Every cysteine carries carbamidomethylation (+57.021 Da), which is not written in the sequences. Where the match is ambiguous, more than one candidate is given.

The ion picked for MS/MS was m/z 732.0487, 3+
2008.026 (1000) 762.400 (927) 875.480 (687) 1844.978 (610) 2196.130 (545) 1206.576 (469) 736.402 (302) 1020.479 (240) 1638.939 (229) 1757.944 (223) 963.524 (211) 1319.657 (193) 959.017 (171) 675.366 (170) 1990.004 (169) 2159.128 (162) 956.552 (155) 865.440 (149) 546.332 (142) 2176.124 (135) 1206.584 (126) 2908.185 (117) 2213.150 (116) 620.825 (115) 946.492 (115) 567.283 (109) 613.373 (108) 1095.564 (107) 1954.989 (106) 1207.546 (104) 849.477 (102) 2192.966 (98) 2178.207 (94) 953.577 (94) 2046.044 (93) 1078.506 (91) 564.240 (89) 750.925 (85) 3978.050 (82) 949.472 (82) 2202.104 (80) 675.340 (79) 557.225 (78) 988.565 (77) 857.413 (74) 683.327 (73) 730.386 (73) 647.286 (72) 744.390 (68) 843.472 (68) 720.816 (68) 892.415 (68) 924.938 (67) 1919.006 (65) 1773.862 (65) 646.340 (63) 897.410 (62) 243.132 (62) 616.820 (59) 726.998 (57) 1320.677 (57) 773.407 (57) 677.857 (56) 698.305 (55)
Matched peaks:
546.332  y5+
675.366  y6+ +E
762.400  y7+ +S
875.480  y8+ +L
988.565  y9+ +I
1757.944  y15+
1844.978  y16+ +S
2008.026  y17+ +Y
949.472  b8+
1078.506  b9+ +E
1206.576  b10+ +Q
1319.657  b11+ +I
744.390  y7-H2O+
1990.004  y17-H2O+
243.132  internal LE
ID: SVYSQDRLEQILSESIQAK (confidence 0.99)
Mods: none | Calculated mass: 2193.1277 Da | Bonds covered: 10 of 18 | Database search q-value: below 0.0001 | Neutral mass: 2193.124 Da

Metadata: Sample from Adineta vaga. Experimental condition: material: whole animal soluble protein extract. The protein sample was treated with trypsin for digestion. MS/MS acquired on timsTOF Pro.